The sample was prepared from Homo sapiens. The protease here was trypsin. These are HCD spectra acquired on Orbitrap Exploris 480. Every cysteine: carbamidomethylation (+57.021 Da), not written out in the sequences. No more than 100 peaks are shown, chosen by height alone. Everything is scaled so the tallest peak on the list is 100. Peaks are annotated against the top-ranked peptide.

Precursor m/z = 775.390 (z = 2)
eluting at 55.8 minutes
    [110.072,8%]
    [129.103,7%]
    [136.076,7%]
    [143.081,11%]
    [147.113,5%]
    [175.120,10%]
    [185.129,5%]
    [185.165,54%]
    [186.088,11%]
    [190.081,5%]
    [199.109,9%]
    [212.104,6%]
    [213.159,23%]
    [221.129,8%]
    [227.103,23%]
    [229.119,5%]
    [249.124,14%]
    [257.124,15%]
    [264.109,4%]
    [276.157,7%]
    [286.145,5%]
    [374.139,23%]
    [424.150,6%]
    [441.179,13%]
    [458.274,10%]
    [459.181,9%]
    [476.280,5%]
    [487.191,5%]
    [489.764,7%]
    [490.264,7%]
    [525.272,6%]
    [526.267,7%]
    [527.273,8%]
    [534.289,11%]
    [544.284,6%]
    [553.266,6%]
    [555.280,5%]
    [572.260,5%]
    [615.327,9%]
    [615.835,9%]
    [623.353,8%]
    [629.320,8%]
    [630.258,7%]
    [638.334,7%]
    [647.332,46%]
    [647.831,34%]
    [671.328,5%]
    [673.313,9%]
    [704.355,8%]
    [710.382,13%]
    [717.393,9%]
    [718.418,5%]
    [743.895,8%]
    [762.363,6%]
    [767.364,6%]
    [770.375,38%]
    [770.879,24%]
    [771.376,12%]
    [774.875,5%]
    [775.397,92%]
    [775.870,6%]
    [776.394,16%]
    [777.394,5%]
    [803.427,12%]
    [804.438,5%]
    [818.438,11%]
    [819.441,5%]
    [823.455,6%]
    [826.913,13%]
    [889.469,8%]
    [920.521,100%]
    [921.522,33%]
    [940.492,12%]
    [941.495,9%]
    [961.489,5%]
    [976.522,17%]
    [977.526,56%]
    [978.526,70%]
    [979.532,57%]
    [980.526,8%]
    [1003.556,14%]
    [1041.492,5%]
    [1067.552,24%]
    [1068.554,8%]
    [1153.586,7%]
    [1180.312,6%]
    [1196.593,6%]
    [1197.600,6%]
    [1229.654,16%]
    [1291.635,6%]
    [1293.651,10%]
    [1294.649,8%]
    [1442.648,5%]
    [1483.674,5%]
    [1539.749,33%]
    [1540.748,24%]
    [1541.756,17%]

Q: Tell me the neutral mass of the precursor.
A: Multiplying (m/z − 1.00728) by 2 gives a neutral mass of 1548.765 Da.

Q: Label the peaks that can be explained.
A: 143.081 (b2), 175.120 (y1), 257.124 (b3), 374.139 (internal PEM[Oxidation]), 458.274 (y4-18), 476.280 (y4), 525.272 (y9-18^2), 534.289 (y9^2), 615.327 (y11-64^2), 623.353 (y5), 630.258 (b6), 638.334 (y11-18^2), 647.332 (y11^2), 647.831 (y11^2 iso1), 704.355 (y12^2), 710.382 (y6), 776.394 (b8-64), 777.394 (b8-64 iso1), 823.455 (y7), 920.521 (y8), 921.522 (y8 iso1), 1003.556 (y9-64), 1067.552 (y9), 1068.554 (y9 iso1), 1196.593 (y10), 1197.600 (y10 iso1), 1229.654 (y11-64), 1293.651 (y11), 1294.649 (y11 iso1)

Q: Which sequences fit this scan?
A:
1. AANPEM[Oxidation]PLSFTISR (confidence 0.99)
Likely co-fragmented peptide: TFVEVDENGTQAAAATGAVVSER, charge 3, m/z 774.71; its peaks: 249.124 (b2), 490.264 (y4), 717.393 (y7), 818.438 (y8), 889.469 (y9)